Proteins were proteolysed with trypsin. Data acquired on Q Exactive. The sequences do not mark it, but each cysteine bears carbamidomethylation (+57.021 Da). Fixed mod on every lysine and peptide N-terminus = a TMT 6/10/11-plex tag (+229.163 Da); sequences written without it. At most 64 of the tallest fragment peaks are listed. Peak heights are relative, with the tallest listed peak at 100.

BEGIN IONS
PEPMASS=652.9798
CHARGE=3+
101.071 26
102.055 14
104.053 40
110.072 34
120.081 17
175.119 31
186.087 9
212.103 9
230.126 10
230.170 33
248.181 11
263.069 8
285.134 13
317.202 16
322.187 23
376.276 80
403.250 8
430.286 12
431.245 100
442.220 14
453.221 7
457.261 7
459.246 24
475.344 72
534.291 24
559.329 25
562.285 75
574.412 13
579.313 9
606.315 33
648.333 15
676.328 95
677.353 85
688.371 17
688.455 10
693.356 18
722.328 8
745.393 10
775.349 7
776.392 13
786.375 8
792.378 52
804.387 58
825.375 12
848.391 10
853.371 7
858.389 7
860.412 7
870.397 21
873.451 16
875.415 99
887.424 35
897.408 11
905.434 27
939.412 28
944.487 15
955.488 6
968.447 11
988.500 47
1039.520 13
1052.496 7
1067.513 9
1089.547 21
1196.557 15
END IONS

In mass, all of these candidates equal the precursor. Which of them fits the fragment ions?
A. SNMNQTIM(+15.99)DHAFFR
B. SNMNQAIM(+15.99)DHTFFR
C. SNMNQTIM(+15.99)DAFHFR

C fits best. Count of matched b and y ions: 12 for A, 9 for B and 15 for C.

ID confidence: 99%
Marked peaks: 101.071 is imm. Q, 104.053 is imm. M, 110.072 is imm. H, 120.081 is imm. F, 175.119 is y1, 230.126 is y3++, 230.170 is cleaved tag, 263.069 is int M(+15.99)D, 285.134 is int FH, 317.202 is b1, 322.187 is y2, 403.250 is a2, 431.245 is b2, 442.220 is y3-NH3, 459.246 is y3, 534.291 is a3, 562.285 is b3, 606.315 is y4, 648.333 is a4, 676.328 is b4, 677.353 is y5, 775.349 is y6-NH3, 776.392 is a5, 786.375 is b5-H2O, 792.378 is y6, 804.387 is b5, 875.415 is y7-CH4SO, 887.424 is b6-H2O, 905.434 is b6, 939.412 is y7, 988.500 is y8-CH4SO, 1052.496 is y8, 1089.547 is y9-CH4SO